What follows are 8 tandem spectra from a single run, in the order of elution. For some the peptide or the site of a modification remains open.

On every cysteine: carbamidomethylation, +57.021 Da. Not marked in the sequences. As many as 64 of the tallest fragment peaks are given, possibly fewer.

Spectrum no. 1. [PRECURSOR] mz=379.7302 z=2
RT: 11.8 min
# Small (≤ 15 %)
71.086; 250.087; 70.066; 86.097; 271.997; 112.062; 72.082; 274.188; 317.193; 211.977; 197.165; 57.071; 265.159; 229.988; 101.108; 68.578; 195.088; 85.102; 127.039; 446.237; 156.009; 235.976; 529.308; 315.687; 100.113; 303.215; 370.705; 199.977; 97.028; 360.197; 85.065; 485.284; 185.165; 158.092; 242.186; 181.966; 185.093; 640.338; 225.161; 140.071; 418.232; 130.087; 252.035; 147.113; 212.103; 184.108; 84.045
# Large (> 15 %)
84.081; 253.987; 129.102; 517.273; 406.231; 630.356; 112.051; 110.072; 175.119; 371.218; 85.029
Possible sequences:
1. KLAEAAR, 0.99
Theoretical neutral mass: 757.4446 Da
Ion assignments: y1 = 175.119, y3 = 317.193, y4 = 446.237, y5 = 517.273, y6 = 630.356, b2 = 242.186, y1-NH3 = 158.092, b2-NH3 = 225.161, a1 = 101.108, prec-NH3 2+ = 371.218, imm. E-H2O = 84.045, imm. K-NH3 = 84.081, imm. L/I = 86.097

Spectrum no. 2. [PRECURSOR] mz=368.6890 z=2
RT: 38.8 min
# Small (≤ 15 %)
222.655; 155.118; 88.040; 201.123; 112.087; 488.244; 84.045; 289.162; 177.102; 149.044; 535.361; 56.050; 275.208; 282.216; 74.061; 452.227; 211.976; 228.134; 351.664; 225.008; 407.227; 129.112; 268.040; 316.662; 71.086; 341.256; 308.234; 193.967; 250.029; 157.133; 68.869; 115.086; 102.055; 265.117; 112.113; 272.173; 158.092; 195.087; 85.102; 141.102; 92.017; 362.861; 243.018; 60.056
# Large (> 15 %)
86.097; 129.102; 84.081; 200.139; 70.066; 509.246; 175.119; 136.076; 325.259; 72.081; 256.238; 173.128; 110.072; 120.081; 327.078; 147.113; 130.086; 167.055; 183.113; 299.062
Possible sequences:
1. NLGYGGR, 0.45
2. NIGYGGR, 0.45
I/L variants: identical fragment masses.
Ion assignments for the leading candidate: y1 = 175.119, y3 = 289.162, y4 = 452.227, y5 = 509.246, b2 = 228.134, y1-NH3 = 158.092, a2 = 200.139, imm. L/I = 86.097, imm. R-NH3 = 112.087, imm. R = 129.112, imm. Y = 136.076

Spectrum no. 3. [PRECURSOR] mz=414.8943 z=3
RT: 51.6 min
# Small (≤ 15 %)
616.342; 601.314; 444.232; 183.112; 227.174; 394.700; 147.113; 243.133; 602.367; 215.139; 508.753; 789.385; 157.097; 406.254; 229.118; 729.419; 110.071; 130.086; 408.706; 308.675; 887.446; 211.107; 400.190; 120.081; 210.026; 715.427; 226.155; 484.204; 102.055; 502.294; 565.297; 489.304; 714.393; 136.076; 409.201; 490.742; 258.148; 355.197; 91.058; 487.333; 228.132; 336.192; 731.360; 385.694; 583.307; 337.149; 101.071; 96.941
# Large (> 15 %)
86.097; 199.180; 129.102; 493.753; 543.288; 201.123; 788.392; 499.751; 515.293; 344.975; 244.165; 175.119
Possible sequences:
1. IIEVGDTPKDR, 0.99
Theoretical neutral mass: 1241.6616 Da
Ion assignments: y1 = 175.119, y4 = 515.293, y4 2+ = 258.148, y5 = 616.342, y5 2+ = 308.675, y6 = 731.360, y7 = 788.392, y7 2+ = 394.700, y8 = 887.446, y8 2+ = 444.232, y9 2+ = 508.753, y10 2+ = 565.297, b2 = 227.174, y7-H2O 2+ = 385.694, y9-H2O 2+ = 499.751, a2 = 199.180, int. VG-CO = 129.102, int. VG = 157.097, int. EV-CO = 201.123, int. EV-H2O = 211.107, int. IE-CO = 215.139, int. PK = 226.155, int. EV = 229.118, int. IE = 243.133, imm. L/I = 86.097, imm. E = 102.055

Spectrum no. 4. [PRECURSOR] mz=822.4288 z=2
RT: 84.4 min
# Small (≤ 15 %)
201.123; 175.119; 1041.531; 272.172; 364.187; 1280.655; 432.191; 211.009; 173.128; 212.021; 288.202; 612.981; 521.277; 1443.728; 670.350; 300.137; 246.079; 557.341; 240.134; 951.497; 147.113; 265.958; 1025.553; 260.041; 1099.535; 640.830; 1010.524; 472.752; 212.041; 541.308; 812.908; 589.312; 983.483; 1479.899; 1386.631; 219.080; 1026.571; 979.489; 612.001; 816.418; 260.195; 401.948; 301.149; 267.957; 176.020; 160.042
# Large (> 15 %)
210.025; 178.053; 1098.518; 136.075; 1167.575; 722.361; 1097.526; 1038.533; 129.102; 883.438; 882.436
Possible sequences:
1. SIYLESQHETALPR, 0.90
Theoretical neutral mass: 1642.8315 Da
Ion assignments: y1 = 175.119, y2 = 272.172, y5 = 557.341, y8 = 951.497, y9 = 1038.533, y10 = 1167.575, y11 = 1280.655, y11 2+ = 640.830, y12 = 1443.728, y12 2+ = 722.361, b2 = 201.123, b3 = 364.187, a2 = 173.128, imm. Y = 136.075

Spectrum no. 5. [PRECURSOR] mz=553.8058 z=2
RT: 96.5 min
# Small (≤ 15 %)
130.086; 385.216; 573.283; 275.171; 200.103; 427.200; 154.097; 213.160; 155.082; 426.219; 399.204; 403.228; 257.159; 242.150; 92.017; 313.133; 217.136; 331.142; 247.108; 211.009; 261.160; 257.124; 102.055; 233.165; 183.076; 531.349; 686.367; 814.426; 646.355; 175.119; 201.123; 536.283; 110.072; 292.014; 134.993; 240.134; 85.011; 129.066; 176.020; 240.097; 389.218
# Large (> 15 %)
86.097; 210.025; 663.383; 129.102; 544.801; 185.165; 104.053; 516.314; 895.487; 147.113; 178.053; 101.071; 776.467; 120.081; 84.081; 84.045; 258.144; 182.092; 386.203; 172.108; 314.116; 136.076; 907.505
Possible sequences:
1. QAMLFLQQK, 0.99
Theoretical neutral mass: 1105.5954 Da
Ion assignments: y1 = 147.113, y2 = 275.171, y3 = 403.228, y4 = 516.314, y5 = 663.383, y6 = 776.467, y7 = 907.505, b2 = 200.103, b3 = 331.142, y1-H2O = 129.102, y1-NH3 = 130.086, y2-H2O = 257.159, y2-NH3 = 258.144, y3-H2O = 385.216, y3-NH3 = 386.203, y5-NH3 = 646.355, b2-H2O = 182.092, b2-NH3 = 183.076, b3-H2O = 313.133, b3-NH3 = 314.116, b4-H2O = 426.219, b4-NH3 = 427.200, b5-H2O = 573.283, b6-H2O = 686.367, b7-H2O = 814.426, a1 = 101.071, a2 = 172.108, prec-H2O 2+ = 544.801, int. LF-CO = 233.165, int. LQ = 242.150, int. QQ = 257.124, int. LF = 261.160, int. FLQ = 389.218, imm. Q-NH3 = 84.045, imm. K-NH3 = 84.081, imm. L/I = 86.097, imm. M = 104.053, imm. F = 120.081

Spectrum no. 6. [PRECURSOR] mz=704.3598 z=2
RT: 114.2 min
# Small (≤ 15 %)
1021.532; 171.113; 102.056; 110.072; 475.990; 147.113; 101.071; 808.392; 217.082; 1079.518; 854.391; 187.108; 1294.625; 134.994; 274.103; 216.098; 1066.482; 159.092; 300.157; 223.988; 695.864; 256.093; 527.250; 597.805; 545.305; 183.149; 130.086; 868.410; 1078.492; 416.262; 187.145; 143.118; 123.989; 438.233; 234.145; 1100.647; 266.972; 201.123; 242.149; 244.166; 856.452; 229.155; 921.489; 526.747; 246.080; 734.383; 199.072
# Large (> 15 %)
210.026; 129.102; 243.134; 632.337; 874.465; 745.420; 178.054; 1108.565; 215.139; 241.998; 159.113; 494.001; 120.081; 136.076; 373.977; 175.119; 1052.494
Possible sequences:
1. LGESFELSELQR, 0.99
Theoretical neutral mass: 1406.7042 Da
Ion assignments: y1 = 175.119, y3 = 416.262, y4 = 545.305, y5 = 632.337, y6 = 745.420, y7 = 874.465, y8 = 1021.532, y9 = 1108.565, y11 = 1294.625, b2 = 171.113, b3 = 300.157, y7-H2O = 856.452, a2 = 143.118, int. GES-H2O = 256.093, int. GES = 274.103, imm. Q = 101.071, imm. E = 102.056, imm. F = 120.081

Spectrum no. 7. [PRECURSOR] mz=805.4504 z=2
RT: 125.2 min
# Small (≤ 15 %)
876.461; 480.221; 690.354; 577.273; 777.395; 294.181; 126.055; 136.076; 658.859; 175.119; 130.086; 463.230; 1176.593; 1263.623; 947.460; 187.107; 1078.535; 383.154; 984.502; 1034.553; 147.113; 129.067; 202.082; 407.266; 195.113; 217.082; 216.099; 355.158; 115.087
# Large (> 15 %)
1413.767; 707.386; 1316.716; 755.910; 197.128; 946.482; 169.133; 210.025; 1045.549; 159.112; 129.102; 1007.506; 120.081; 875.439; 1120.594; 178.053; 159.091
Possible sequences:
1. VPPPVIMVQNVNFR, 0.99
Theoretical neutral mass: 1608.8810 Da
Ion assignments: y1 = 175.119, y6 = 777.395, y7 = 876.461, y8 = 1007.506, y9 = 1120.594, y11 = 1316.716, y11 2+ = 658.859, y12 = 1413.767, y12 2+ = 707.386, y13 2+ = 755.910, b2 = 197.128, b3 = 294.181, a2 = 169.133, int. PP = 195.113, int. PPVI = 407.266, imm. F = 120.081

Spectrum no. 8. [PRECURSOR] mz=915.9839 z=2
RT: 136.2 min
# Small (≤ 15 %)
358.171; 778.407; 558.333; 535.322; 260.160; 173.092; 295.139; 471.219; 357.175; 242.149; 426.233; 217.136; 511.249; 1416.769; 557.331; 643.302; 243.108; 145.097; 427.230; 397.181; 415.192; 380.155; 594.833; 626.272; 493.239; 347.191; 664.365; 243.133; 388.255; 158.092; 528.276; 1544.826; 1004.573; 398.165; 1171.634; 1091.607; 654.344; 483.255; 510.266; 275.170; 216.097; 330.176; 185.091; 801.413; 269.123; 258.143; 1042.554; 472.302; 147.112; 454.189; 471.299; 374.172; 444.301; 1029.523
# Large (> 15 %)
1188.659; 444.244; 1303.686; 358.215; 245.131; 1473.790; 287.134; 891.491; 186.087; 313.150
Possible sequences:
1. TANAGLDPSILNEFLQK, 0.99
Theoretical neutral mass: 1829.9523 Da
Ion assignments: y1 = 147.112, y2 = 275.170, y3 = 388.255, y4 = 535.322, y5 = 664.365, y6 = 778.407, y7 = 891.491, y8 = 1004.573, y9 = 1091.607, y10 = 1188.659, y10 2+ = 594.833, y11 = 1303.686, y12 = 1416.769, y13 = 1473.790, y14 = 1544.826, b2 = 173.092, b3 = 287.134, b4 = 358.171, b5 = 415.192, b6 = 528.276, b7 = 643.302, y2-NH3 = 258.143, y10-NH3 = 1171.634, b3-H2O = 269.123, b5-H2O = 397.181, b5-NH3 = 398.165, b6-H2O = 510.266, b6-NH3 = 511.249, b7-NH3 = 626.272, a2 = 145.097, a4 = 330.176, int. AN-CO = 158.092, int. PS = 185.091, int. AN = 186.087, int. LQ = 242.149, int. NAG = 243.108, int. LNE = 357.175, int. PSILNE = 654.344

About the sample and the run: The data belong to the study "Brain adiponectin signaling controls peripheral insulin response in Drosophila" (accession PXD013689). Sample species: Drosophila melanogaster. Co-immunoprecipitation mass spectrometry was used to find endogenous interactors of the Drosophila adiponectin receptor (AdipoR). Myc-tagged AdipoR was pulled down with anti-Myc beads from larvae that express it ubiquitously. Wild-type larvae and larvae expressing an unrelated Myc-tagged seven-pass membrane protein (Smo-myc) served as negative controls, and co-expression with human adiponectin served as a positive control, each in triplicate. Anti-Myc µMACS immunoprecipitation from whole larval lysate, SDS elution, trypsin digestion, nanoLC-MS/MS on EASY-nLC 1000 with Q Exactive Plus; Mascot/Proline identification, spectral-count quantification with an edgeR negative-binomial test. The digest was prepared with trypsin.